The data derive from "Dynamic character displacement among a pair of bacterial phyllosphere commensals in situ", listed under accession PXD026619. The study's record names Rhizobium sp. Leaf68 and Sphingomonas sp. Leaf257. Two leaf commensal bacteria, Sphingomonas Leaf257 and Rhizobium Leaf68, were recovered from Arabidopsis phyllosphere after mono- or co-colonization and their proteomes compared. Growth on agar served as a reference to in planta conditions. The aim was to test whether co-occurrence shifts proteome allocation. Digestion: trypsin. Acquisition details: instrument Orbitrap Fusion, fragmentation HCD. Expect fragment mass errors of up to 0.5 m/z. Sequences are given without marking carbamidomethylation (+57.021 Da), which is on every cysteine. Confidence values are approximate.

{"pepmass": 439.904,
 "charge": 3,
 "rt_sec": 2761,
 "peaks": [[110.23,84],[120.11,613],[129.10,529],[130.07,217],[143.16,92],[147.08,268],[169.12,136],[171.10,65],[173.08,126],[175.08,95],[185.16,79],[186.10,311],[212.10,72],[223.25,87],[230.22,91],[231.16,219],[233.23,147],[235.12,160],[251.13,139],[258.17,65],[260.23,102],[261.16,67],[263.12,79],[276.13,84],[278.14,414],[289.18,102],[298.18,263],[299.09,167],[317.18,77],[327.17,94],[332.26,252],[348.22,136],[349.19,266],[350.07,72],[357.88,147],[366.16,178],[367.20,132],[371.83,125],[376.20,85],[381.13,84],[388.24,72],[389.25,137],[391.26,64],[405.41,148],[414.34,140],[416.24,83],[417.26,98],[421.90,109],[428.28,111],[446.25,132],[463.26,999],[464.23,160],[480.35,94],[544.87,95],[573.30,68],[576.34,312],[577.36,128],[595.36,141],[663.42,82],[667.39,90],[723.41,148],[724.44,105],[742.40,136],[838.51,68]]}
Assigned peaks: y1 147.08 | y2 278.14 | y4 463.26 | y5 576.34 | y6 723.41 | y9^2+ 544.87 | b2 230.22 | b4 480.35 | b5 595.36 | b5^2+ 298.18 | b6 742.40 | b6^2+ 371.83 | b7^2+ 428.28 | b10^3+ 391.26 | y1-H2O 129.10 | y3-H2O 388.24 | y3-NH3 389.25 | y4-NH3 446.25 | b2-H2O 212.10 | b3-H2O 349.19 | imm(H) 110.23 | imm(F) 120.11 | b3-H2O 13C 350.07 | y4 13C 464.23 | y5 13C 577.36
Shortlist:
1. TKHLDFLGQMK [99%]
Mods: none | Formula: C59H96N16O16S | Bonds covered: 7 of 10 | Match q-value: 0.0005 | Order not fixed by the main ion series: T1-K2, H3-L4, G8-Q9